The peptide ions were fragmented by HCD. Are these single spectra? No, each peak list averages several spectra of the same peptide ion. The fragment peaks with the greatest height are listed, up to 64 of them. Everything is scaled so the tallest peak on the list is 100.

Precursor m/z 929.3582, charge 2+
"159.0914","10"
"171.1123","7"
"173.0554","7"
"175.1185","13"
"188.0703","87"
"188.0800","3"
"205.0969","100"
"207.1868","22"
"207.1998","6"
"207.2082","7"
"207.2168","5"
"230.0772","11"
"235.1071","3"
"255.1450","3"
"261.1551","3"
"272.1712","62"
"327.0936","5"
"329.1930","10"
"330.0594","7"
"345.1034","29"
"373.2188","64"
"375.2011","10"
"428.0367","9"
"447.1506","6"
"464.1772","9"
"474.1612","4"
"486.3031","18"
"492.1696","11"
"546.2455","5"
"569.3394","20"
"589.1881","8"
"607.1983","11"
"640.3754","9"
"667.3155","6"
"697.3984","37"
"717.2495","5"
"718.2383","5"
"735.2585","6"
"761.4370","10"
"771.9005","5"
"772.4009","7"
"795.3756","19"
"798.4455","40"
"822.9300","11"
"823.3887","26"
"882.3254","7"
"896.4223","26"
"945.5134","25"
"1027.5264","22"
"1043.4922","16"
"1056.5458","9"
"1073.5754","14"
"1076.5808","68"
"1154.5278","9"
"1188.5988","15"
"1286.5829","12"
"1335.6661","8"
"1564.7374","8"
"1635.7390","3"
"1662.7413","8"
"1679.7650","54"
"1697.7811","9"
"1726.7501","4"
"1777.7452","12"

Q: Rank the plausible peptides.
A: DGGDFDQFT[+79.9663]GAT[+79.9663]ITPR [firm]

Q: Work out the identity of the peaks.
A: b2 (173.0554), y1 (175.1185), b3 (230.0772), y2-NH3 (255.1450), y2 (272.1712), b4-H2O (327.0936), b4 (345.1034), y3 (373.2188), a5 (464.1772), b5-H2O (474.1612), y4 (486.3031), b5 (492.1696), y5-H3PO4 (569.3394), b6-H2O (589.1881), b6 (607.1983), y6-H3PO4 (640.3754), y5 (667.3155), y7-H3PO4 (697.3984), b7-H2O (717.2495), b7 (735.2585), y7 (795.3756), b8 (882.3254)

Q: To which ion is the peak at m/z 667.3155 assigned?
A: At m/z 667.3155 the ion is y5, which denotes the last 5 residues (TITPR), charge 1+.

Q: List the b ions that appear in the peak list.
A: b2, b3, b4, b5, b6, b7 and b8.

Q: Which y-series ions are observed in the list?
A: y1, y2, y3, y4, y5 and y7.